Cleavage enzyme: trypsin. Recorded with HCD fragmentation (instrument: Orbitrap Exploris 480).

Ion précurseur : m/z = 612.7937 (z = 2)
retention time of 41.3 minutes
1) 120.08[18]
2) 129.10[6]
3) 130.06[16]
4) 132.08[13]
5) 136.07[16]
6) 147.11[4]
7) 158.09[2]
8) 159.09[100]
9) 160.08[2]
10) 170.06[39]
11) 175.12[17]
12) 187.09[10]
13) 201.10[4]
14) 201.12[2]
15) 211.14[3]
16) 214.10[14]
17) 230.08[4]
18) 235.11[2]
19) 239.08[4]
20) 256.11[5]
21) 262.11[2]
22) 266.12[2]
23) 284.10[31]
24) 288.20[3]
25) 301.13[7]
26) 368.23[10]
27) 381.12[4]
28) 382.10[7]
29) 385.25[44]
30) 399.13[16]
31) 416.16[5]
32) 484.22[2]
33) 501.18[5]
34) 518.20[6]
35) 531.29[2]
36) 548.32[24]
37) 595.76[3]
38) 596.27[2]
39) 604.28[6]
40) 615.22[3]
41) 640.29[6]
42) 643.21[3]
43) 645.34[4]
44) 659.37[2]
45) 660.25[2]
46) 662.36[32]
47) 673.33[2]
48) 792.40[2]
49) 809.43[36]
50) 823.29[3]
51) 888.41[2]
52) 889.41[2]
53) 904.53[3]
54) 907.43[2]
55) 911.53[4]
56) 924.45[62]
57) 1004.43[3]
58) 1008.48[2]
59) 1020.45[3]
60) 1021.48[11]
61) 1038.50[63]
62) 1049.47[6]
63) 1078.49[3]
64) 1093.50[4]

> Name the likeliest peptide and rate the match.
WNDFNYPIR
How sure: 99%
Alternatives: n/a

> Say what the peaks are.
175.12: y1
288.20: y2
385.25: y3
548.32: y4
662.36: y5
809.43: y6
924.45: y7
1038.50: y8
301.13: b2
416.16: b3
158.09: y1-NH3
368.23: y3-NH3
531.29: y4-NH3
645.34: y5-NH3
792.40: y6-NH3
907.43: y7-NH3
1021.48: y8-NH3
284.10: b2-NH3
399.13: b3-NH3
823.29: b6-NH3
604.28: precursor-NH3++
211.14: internal-PI
230.08: internal-ND
120.08: imm. F
136.07: imm. Y
159.09: imm. W

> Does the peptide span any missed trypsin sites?
No, none.

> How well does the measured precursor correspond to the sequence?
Theory gives m/z 612.7935; the error is then +0.4 ppm.